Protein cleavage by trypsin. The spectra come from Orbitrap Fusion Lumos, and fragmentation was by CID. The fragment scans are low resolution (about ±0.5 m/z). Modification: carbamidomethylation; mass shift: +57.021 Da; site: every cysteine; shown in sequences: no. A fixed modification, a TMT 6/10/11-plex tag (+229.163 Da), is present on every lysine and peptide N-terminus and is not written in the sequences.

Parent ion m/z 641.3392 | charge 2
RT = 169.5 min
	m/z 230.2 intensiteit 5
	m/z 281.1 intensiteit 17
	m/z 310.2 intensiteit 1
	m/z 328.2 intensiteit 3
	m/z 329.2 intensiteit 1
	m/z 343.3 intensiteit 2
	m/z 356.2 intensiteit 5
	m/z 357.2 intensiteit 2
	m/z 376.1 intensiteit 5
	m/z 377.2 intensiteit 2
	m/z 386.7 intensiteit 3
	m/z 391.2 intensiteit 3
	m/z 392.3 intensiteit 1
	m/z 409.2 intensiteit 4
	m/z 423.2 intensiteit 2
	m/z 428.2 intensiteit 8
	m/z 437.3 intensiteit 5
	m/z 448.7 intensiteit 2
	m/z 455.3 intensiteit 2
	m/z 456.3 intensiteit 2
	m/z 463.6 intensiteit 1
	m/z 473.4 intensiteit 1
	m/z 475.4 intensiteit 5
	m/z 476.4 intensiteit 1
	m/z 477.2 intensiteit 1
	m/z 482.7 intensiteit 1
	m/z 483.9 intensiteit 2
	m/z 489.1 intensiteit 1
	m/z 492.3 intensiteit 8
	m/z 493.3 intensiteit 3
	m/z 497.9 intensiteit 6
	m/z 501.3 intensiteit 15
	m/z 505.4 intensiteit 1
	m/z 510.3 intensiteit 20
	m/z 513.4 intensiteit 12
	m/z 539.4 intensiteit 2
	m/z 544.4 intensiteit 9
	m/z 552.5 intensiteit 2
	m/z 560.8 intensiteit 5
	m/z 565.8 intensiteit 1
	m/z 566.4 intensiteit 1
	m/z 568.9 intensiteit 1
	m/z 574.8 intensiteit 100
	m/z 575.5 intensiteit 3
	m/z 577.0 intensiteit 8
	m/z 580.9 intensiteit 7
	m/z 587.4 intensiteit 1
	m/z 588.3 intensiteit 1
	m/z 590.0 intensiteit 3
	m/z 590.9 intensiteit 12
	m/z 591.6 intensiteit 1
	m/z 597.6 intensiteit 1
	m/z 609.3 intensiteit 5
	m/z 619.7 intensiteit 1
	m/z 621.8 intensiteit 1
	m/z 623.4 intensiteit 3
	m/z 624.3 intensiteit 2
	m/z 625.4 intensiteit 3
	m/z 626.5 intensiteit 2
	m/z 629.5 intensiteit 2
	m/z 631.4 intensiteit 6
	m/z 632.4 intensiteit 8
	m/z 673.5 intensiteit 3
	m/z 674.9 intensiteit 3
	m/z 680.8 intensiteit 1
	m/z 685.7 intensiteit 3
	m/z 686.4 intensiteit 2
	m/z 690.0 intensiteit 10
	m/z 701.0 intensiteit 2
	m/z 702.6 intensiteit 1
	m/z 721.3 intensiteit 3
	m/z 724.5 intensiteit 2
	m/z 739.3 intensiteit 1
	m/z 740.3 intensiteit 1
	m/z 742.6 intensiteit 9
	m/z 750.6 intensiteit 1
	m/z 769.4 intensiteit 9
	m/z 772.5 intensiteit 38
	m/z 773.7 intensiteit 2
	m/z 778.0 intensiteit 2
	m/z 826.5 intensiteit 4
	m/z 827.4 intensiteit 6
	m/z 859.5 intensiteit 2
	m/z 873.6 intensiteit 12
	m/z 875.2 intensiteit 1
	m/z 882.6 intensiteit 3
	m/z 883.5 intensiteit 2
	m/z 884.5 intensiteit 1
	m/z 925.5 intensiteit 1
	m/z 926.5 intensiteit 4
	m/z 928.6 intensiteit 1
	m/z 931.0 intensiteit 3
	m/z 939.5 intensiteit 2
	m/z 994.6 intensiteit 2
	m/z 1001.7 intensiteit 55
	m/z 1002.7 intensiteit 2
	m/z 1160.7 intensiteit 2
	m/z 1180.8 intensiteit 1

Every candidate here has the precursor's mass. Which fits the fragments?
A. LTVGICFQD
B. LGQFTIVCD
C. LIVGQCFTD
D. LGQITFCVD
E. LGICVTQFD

Option E, LGICVTQFD. b and y ions matched in the spectrum: 6 for A, 4 for B, 5 for C, 4 for D and 13 for E.

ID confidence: 99%
Fragment annotation: 281.1 = y2 +FD, 409.2 = y3 +Q, 510.3 = y4 +T, 609.3 = y5 +V, 769.4 = y6 +C, 939.5 = y8 +GI, 513.4 = b3 +LGI, 673.5 = b4 +C, 772.5 = b5 +V, 873.6 = b6 +T, 1001.7 = b7 +Q, 391.2 = y3-H2O, 492.3 = y4-H2O, 632.4 = p-H2O++, 773.7 = b5 iso1, 1002.7 = b7 iso1